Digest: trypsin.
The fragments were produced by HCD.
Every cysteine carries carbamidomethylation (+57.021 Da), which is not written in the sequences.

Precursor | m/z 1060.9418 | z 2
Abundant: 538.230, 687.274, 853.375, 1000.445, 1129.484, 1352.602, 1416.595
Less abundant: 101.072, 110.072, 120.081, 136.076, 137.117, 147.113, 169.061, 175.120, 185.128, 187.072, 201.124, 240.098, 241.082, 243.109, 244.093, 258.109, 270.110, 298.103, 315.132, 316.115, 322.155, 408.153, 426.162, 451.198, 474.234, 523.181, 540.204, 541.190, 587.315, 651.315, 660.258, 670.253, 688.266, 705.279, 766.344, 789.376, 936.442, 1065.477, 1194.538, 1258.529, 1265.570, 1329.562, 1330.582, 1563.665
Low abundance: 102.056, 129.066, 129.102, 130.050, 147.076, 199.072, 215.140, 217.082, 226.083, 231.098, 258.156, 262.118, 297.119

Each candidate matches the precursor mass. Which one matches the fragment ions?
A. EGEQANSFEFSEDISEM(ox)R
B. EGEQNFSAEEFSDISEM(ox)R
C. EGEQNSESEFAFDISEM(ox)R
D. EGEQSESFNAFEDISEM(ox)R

B
Tally of matched b and y ions: 10 for A, 16 for B, 9 for C and 9 for D.

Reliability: near certain
Assignments: 101.07 [imm Q] | 102.06 [a1] | 120.08 [imm F] | 169.06 [b2-18] | 175.12 [y1] | 187.07 [b2] | 199.07 [SE-18 internal] | 201.12 [IS internal] | 217.08 [SE internal] | 240.10 [EQ-18 internal] | 243.11 [QN internal] | 258.11 [EQ internal] | 258.16 [y2-64] | 262.12 [NF internal] | 297.12 [GEQ-18 internal] | 298.10 [b3-18] | 315.13 [GEQ internal] | 316.12 [b3] | 322.16 [y2] | 426.16 [b4-18] | 451.20 [y3] | 474.23 [y4-64] | 538.23 [y4] | 540.20 [b5-18] | 541.19 [b5-17] | 587.32 [y5-64] | 651.32 [y5] | 687.27 [b6-18] | 688.27 [b6-17] | 705.28 [b6] | 766.34 [y6] | 789.38 [y7-64] | 853.38 [y7] | 936.44 [y8-64] | 1000.45 [y8] | 1129.48 [y9] | 1194.54 [y10-64] | 1258.53 [y10] | 1265.57 [y11-64] | 1329.56 [y11] | 1352.60 [y12-64] | 1416.60 [y12] | 1563.67 [y13]